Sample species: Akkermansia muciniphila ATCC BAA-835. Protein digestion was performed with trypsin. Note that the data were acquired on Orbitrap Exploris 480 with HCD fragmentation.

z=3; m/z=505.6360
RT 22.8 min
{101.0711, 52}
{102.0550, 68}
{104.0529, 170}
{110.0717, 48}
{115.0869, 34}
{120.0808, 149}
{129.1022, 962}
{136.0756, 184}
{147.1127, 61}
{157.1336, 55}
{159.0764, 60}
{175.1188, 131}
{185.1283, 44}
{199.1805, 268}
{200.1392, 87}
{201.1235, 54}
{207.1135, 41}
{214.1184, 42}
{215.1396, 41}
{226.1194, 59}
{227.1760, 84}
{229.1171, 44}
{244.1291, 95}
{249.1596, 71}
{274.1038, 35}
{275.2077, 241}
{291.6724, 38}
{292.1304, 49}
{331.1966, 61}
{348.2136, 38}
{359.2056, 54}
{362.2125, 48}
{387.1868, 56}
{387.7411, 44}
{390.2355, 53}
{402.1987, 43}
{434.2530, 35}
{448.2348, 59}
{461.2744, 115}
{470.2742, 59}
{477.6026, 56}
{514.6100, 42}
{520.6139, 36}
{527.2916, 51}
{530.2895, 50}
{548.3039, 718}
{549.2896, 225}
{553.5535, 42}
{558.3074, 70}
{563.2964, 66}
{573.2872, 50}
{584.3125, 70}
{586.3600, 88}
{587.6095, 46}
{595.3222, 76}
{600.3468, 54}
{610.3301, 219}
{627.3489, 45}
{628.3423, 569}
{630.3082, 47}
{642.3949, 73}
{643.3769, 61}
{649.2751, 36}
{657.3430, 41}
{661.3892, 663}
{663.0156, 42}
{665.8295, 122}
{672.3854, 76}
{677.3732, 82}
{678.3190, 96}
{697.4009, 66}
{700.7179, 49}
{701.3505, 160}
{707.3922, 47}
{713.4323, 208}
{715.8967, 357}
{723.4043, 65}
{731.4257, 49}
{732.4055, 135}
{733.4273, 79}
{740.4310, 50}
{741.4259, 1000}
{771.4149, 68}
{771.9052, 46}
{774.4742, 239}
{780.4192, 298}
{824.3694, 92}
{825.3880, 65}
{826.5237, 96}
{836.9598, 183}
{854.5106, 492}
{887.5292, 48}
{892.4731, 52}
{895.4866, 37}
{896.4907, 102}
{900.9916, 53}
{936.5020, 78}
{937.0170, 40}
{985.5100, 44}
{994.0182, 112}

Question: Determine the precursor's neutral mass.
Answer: Mass (neutral) 1513.886 Da, computed as (m/z − 1.00728) × 3.

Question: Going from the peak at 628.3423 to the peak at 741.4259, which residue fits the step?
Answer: Delta = 113.0836; match: leucine or isoleucine (L/I) (residue mass 113.0841).

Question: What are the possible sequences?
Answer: VRVDGTLLLSADKK - very high, 99%

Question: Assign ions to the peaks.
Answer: 147.1127 y1, 275.2077 y2, 390.2355 y3, 461.2744 y4, 548.3039 y5, 661.3892 y6, 331.1966 y6^2+, 774.4742 y7, 387.7411 y7^2+, 470.2742 b4, 527.2916 b5, 628.3423 b6, 741.4259 b7, 854.5106 b8, 129.1022 y1-H2O, 530.2895 y5-H2O, 643.3769 y6-H2O, 120.0808 b2-NH3^2+, 610.3301 b6-H2O, 362.2125 b7-H2O^2+, 600.3468 a6, 713.4323 a7, 159.0764 internal GT, 199.1805 internal LL-CO, 201.1235 internal LS, 215.1396 internal TL, 227.1760 internal LL, 244.1291 internal DK, 274.1038 internal DGT, 387.1868 internal DGTL, 402.1987 internal SADK

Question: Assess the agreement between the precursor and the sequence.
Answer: From the calculated m/z, 505.6349, an error of +2.2 ppm follows.

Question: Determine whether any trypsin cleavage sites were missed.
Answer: Yes; the enzyme missed 2, after R2 and K13.